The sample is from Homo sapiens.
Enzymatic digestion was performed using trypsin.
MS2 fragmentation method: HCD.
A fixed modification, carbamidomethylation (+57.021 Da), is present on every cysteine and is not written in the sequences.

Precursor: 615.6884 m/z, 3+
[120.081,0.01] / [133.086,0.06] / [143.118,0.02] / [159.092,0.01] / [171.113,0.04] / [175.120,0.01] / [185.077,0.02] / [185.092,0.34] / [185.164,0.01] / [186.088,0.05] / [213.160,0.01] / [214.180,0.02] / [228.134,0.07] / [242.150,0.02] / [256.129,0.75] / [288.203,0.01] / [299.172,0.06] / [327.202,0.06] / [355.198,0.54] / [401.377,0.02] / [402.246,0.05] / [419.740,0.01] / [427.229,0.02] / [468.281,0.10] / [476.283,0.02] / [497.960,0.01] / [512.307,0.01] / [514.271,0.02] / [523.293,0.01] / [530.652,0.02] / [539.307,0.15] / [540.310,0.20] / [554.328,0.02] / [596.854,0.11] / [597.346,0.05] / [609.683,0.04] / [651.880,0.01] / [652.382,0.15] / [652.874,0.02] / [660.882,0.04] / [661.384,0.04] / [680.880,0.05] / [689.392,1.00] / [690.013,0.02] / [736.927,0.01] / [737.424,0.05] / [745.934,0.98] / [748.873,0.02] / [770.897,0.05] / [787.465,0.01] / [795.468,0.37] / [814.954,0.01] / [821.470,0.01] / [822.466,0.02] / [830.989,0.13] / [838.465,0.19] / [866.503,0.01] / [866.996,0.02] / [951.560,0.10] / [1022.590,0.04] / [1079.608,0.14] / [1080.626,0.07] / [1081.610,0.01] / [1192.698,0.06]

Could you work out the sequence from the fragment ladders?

The precursor ion (m/z 615.6884, charge 3+) has a neutral mass of 1844.043 Da.

The y ions, taken from the C-terminus, build up from water plus a proton (19.018):
y1 175.120: +156.102 = R
y2 288.203: +113.083 = L/I
y3 402.246: +114.043 = N
y4 539.307: +137.061 = H
y5 652.382: +113.075 = L/I
y6 838.465: +186.083 = W
y7 951.560: +113.095 = L/I
y8 1022.590: +71.030 = A
y9 1079.608: +57.018 = G
y10 1192.698: +113.090 = L/I
From the last y ion to the whole peptide (MH+): 652.35 = unidentified residues

b series (read from the N-terminus; start 1.007, a proton):
b2 185.092: +184.085 = a gap (could be P + S, in either order)
b3 256.129: +71.037 = A
b4 355.198: +99.069 = V
b5 468.281: +113.083 = L/I

Joining the ladders at b 468.281 and y 1192.698: 185.08 = a gap (could be A + N, or G + Q, in either order)

These steps get as far as <184.085>AVL<185.08>LGALWLHNLR, leaving the gaps open. Mass does not tell L from I, so L stands for either.

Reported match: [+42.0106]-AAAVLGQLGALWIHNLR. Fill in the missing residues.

184.085: [+42.0106]-AA, 184.085 by calculation
185.08: GQ, 185.080 by calculation
Peptide mass: 1844.042 Da (calculated).

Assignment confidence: near certain, 99%
Fragment annotation: internal AV-CO = 143.118; immonium W = 159.092; internal AV = 171.113; y1+ = 175.120; b2+ = 185.092; internal VL-CO = 185.164; internal GQ = 186.088; internal VL = 213.160; a3+ = 228.134; internal QL = 242.150; b3+ = 256.129; y2+ = 288.203; internal LGQ = 299.172; a4+ = 327.202; b4+ = 355.198; y3+ = 402.246; y6++ = 419.740; b5+ = 468.281; y7++ = 476.283; y14+++ = 530.652; y4+ = 539.307; y9++ = 540.310; y15+++ = 554.328; y10++ = 596.854; p-H2O+++ = 609.683; y5+ = 652.382; y11++ = 660.882; y11++ M+1 = 661.384; y12-NH3++ = 680.880; y12++ = 689.392; y13-NH3++ = 737.424; y13++ = 745.934; y14++ = 795.468; y15-NH3++ = 822.466; y15++ = 830.989; y6+ = 838.465; y16++ = 866.503; y7+ = 951.560; y8+ = 1022.590; y9+ = 1079.608; y10+ = 1192.698